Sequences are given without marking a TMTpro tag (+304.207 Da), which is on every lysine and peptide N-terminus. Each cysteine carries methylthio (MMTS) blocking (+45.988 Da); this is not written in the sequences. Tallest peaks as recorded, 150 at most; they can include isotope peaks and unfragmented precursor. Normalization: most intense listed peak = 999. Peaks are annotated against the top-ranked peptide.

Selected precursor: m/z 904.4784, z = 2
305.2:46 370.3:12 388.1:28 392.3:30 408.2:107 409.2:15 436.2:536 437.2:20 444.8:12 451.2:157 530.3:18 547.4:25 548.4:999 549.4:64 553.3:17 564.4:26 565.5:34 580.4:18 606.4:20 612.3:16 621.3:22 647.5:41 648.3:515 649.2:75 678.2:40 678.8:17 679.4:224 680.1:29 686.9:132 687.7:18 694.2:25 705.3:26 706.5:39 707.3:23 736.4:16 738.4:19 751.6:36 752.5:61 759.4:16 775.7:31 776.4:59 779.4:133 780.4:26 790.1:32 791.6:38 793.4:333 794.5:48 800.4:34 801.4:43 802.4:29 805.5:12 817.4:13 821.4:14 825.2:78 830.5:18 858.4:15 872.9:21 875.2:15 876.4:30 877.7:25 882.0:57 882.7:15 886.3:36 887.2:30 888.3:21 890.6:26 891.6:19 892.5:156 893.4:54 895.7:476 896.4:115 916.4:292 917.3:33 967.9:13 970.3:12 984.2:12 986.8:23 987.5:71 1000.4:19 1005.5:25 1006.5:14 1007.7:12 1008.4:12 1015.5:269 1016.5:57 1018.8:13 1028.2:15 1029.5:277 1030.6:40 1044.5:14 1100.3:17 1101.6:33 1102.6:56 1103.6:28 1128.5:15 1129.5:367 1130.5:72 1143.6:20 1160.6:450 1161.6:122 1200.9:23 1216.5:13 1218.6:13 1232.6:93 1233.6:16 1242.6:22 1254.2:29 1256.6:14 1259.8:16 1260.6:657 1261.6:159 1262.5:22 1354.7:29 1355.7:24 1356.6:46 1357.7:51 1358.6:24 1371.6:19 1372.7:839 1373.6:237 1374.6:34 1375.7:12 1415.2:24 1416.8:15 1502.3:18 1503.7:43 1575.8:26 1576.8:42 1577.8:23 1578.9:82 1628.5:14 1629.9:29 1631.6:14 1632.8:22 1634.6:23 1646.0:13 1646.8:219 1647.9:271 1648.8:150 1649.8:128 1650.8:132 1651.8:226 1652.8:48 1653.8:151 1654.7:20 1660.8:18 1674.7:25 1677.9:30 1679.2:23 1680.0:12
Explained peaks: 408.2 = a1; 436.2 = b1; 437.2 = b1 M+1; 451.2 = y1; 548.4 = y2; 549.4 = y2 M+1; 648.3 = b3; 649.2 = b3 M+1; 679.4 = y3; 686.9 = y9++; 776.4 = y4-NH3; 779.4 = b4; 780.4 = b4 M+1; 793.4 = y4; 794.5 = y4 M+1; 892.5 = y5; 893.4 = y5 M+1; 895.7 = prec-H2O++; 896.4 = prec-NH3++; 916.4 = b5; 917.3 = b5 M+1; 987.5 = a6; 1015.5 = b6; 1016.5 = b6 M+1; 1029.5 = y6; 1030.6 = y6 M+1; 1101.6 = a7; 1129.5 = b7; 1130.5 = b7 M+1; 1160.6 = y7; 1161.6 = y7 M+1; 1232.6 = a8; 1242.6 = b8-H2O; 1260.6 = b8; 1261.6 = b8 M+1; 1354.7 = y9-H2O; 1357.7 = b9; 1358.6 = b9 M+1; 1372.7 = y9; 1373.6 = y9 M+1
Sequence: MPDMHVNMPK (99%)
PTMs: only the fixed ones
Elemental formula: C66[13C]14H132N16[15N]4O20S3
Calculated monoisotopic mass: 1806.9440 Da
Mass error: -1.0 ppm
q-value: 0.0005
Species: Homo sapiens
Observed mass: 1806.942 Da

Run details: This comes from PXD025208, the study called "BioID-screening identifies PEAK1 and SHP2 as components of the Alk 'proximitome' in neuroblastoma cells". The sample is from Homo sapiens. Streptavidin pull-down of biotinylated proteins, on-bead LysC/trypsin digestion, TMTpro 16-plex labelling, high-pH reversed-phase fractionation into 5 fractions; nanoLC C18 on Orbitrap Fusion Lumos, SPS-MS3 reporter quantitation. Sample conditions: strain: neuroblastoma cell line expressing inducible ALK-BirA*; material: cells; extract: streptavidin pull-down of biotinylated proteins. The digesting enzyme was trypsin. Spectra from Orbitrap Fusion Lumos, fragmentation method CID. The fragment scans are low resolution (about ±0.5 m/z).